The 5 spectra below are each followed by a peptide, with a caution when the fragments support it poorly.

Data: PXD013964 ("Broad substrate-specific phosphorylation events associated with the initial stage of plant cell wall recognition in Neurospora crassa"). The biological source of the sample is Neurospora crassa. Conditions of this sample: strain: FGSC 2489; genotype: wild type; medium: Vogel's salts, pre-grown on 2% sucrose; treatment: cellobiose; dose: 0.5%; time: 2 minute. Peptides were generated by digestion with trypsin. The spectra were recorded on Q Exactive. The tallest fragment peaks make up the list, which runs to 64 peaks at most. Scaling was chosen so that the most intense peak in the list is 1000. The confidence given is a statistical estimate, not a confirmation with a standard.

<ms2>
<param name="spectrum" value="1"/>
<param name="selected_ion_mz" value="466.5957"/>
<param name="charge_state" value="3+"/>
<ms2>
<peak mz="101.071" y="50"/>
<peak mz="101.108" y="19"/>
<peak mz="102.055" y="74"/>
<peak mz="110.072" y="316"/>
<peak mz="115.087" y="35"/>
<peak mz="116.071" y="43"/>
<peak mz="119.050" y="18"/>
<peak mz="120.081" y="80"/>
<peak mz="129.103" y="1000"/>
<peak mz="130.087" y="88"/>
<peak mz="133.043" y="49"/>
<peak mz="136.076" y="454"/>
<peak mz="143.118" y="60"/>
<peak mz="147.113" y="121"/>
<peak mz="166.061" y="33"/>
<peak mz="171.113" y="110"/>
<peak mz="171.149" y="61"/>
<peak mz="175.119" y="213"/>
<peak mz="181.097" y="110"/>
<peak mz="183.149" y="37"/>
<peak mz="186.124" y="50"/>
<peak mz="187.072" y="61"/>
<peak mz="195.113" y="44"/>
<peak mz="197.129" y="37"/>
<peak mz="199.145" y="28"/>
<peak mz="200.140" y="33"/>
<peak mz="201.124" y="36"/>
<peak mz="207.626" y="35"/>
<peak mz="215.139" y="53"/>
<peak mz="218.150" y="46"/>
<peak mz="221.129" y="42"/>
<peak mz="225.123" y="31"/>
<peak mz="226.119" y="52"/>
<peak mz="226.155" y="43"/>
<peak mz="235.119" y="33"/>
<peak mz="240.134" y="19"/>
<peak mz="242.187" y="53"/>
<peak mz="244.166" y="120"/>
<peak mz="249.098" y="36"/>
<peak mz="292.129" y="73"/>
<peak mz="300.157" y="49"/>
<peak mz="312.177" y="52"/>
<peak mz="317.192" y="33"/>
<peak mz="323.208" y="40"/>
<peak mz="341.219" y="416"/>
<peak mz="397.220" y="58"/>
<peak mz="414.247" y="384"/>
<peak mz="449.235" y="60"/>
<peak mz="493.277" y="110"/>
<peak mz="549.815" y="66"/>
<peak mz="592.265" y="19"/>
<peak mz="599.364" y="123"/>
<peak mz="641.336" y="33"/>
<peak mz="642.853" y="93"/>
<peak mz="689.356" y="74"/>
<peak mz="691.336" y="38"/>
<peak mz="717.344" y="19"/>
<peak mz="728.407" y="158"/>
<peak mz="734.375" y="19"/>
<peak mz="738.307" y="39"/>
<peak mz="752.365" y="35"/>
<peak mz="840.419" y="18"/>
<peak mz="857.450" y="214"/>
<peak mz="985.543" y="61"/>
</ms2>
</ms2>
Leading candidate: LGEIKEEGKPQR(me), tentative
Peak identities:
- y2, 317.192
- y3, 414.247
- y3++, 207.626
- y5, 599.364
- y6, 728.407
- y7, 857.450
- y8, 985.543
- y8++, 493.277
- y9++, 549.815
- y11++, 642.853
- b2, 171.113
- b3, 300.157
- y3-NH3, 397.220
- y7-NH3, 840.419
- a2, 143.118
- Q immonium, 101.071
- K immonium, 101.108
- E immonium, 102.055

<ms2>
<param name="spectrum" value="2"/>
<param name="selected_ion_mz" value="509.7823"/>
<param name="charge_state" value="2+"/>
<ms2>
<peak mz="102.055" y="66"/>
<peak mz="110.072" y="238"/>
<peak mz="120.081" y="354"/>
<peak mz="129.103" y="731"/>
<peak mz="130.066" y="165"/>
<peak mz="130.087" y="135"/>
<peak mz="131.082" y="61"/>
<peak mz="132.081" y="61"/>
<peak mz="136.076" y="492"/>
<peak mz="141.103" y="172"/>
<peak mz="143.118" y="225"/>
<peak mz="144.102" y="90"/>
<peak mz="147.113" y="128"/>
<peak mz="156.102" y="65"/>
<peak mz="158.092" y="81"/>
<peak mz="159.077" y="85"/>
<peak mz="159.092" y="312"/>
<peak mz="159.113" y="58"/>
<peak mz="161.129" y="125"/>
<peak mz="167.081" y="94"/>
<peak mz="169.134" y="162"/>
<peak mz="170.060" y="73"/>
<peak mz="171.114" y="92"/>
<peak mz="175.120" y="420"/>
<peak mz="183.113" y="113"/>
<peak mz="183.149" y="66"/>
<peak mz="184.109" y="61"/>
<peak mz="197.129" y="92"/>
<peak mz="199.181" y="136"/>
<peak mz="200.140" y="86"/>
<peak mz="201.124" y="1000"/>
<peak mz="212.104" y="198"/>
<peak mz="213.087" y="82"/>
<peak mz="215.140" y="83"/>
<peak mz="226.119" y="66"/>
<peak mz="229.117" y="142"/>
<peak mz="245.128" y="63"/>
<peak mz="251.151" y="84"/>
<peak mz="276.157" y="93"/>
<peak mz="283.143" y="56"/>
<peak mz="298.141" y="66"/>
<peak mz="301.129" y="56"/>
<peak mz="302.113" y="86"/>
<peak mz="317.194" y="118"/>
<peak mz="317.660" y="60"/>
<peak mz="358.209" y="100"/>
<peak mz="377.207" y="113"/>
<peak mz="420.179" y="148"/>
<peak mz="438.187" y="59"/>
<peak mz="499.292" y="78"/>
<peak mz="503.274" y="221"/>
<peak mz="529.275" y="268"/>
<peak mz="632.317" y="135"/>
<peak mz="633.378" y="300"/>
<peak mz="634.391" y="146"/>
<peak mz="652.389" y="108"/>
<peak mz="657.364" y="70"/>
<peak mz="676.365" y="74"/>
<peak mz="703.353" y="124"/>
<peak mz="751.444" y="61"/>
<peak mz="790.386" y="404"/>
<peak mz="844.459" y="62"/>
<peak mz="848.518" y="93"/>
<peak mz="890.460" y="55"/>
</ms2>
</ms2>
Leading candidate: no confident match

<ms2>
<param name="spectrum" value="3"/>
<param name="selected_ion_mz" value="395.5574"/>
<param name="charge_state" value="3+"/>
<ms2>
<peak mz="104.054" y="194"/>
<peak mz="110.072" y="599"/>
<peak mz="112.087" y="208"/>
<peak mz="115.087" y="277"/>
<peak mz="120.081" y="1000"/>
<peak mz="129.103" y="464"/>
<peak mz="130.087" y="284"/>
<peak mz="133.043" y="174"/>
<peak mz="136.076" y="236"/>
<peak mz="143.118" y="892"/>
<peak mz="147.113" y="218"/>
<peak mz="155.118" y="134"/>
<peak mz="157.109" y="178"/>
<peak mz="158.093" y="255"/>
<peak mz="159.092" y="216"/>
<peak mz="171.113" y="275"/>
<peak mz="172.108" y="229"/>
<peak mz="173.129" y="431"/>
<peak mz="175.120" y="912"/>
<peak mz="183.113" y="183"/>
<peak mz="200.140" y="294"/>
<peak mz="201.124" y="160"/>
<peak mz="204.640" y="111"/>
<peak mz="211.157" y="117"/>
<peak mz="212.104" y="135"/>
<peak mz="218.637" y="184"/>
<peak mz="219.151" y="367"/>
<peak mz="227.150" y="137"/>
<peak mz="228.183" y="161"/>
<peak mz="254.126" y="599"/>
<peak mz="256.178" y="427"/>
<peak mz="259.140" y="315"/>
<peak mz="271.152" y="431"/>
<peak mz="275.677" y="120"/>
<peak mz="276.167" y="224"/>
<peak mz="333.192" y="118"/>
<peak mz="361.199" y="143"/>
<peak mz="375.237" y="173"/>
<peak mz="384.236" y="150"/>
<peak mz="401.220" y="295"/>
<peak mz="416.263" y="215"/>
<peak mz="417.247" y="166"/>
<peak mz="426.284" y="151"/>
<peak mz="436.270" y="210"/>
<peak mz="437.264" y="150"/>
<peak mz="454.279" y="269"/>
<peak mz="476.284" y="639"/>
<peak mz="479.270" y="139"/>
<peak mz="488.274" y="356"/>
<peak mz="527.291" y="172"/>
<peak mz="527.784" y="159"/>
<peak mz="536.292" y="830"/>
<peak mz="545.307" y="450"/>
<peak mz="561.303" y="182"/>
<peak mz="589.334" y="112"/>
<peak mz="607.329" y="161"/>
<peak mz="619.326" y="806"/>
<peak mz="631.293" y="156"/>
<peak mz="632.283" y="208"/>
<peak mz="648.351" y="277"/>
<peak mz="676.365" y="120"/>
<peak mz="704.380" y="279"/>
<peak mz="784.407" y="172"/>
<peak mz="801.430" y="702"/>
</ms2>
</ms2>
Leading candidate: unidentified

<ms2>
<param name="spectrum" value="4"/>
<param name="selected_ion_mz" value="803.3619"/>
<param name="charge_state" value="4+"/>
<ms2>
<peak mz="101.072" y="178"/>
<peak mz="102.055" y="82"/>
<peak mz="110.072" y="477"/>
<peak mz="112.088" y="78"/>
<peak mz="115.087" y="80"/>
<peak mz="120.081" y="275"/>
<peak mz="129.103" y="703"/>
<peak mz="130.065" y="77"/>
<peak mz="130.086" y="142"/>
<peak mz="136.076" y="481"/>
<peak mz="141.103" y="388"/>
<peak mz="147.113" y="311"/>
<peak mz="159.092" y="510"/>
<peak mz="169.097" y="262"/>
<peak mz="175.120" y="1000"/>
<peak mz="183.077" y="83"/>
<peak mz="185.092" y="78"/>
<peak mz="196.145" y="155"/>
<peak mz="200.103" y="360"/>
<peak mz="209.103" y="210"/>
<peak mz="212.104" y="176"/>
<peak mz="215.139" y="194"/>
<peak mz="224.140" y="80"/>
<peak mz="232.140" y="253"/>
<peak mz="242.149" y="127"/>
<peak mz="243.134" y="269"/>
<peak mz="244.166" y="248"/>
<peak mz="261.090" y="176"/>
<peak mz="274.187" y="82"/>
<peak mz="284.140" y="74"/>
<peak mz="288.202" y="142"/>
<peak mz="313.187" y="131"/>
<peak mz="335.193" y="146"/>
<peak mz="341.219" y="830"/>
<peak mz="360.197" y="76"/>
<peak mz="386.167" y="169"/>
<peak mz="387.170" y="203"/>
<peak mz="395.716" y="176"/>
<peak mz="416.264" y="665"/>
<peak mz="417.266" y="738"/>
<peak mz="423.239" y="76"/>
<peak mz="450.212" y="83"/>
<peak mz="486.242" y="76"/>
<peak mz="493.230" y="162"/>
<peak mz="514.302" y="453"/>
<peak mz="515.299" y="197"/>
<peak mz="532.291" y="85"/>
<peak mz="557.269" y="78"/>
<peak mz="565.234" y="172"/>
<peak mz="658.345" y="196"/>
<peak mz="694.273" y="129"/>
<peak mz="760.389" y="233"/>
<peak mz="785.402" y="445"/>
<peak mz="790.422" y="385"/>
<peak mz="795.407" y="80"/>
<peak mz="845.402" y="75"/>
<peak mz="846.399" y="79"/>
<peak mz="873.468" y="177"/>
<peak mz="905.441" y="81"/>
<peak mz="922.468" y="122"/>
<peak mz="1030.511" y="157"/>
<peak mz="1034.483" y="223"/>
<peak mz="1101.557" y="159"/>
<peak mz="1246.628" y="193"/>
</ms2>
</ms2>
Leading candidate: APWSM(ox)DDNLVHC(cam)SYEAGILEDPNHTPPK selected as M+1, fair; alternatively APWSM(ox)DDN(deam)LVHC(cam)SYEAGILEDPNHTPPK, speculative; alternatively APW(ox)SMDDNLVHC(cam)SYEAGILEDPNHTPPK selected as M+1, speculative
Organism: Neurospora crassa
Peak identities under the best match:
- y1, 147.113
- y2, 244.166
- y3, 341.219
- y7, 790.422
- y7++, 395.716
- y8, 905.441
- y9, 1034.483
- b2, 169.097
- y1-H2O, 129.103
- y1-NH3, 130.086
- a2, 141.103
- int AGI, 242.149
- int PNHT, 450.212
- E immonium, 102.055
- H immonium, 110.072
- Y immonium, 136.076
- W immonium, 159.092

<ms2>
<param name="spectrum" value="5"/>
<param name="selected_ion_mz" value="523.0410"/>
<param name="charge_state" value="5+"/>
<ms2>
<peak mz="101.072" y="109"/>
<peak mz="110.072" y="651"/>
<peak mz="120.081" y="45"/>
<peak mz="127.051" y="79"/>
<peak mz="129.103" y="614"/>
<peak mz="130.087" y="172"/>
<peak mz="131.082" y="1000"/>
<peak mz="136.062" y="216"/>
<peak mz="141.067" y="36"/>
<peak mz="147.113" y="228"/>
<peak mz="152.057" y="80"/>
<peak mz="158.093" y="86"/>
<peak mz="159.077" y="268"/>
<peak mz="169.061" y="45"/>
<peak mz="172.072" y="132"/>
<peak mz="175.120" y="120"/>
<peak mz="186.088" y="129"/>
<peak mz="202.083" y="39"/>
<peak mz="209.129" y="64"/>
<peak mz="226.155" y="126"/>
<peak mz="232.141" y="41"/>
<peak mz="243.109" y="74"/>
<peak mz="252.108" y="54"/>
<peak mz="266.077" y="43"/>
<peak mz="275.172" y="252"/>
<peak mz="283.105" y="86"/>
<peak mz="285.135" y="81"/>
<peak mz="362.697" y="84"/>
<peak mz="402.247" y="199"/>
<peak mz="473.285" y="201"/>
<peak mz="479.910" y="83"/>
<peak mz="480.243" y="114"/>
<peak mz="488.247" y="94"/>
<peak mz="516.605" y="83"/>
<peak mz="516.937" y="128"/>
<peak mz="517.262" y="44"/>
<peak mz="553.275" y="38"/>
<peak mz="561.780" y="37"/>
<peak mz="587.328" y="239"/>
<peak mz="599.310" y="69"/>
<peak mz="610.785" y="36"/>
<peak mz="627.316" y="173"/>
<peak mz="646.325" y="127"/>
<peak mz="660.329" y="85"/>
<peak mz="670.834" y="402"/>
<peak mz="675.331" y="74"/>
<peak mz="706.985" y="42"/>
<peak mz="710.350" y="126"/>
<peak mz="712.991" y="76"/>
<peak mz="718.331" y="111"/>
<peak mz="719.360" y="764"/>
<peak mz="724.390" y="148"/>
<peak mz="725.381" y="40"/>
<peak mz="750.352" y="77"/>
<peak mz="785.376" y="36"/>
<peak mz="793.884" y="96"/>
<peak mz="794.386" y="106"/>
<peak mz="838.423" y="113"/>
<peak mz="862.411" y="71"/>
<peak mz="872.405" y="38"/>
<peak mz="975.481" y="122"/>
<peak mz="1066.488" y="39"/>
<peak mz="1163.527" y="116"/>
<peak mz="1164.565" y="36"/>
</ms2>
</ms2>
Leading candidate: SAN(deam)GQSNNNHAQQHFHNHNAGLGR, speculative; alternatively SANGQSNNNHAQQHFHNHNAGLGR selected as M+1, speculative; alternatively SANGQSN(deam)NNHAQQHFHNHNAGLGR, speculative; alternatively SANGQSNN(deam)NHAQQHFHNHNAGLGR, speculative
Either deamidation, or the instrument picked a heavier isotope.
Peak identities under the best match:
- y1, 175.120
- y2, 232.141
- y4, 402.247
- y5, 473.285
- y6, 587.328
- y7, 724.390
- y7++, 362.697
- y8, 838.423
- y9, 975.481
- y9++, 488.247
- y10++, 561.780
- y14++, 793.884
- y15++, 862.411
- y19+++, 718.331
- b2, 159.077
- y1-NH3, 158.093
- y10-NH3++, 553.275
- y14-NH3++, 785.376
- b2-H2O, 141.067
- a2, 131.082
- int GQ, 186.088
- int SN, 202.083
- int NAG, 243.109
- int NH, 252.108
- int HF, 285.135
- Q immonium, 101.072
- H immonium, 110.072
- F immonium, 120.081
- y14++ 13C, 794.386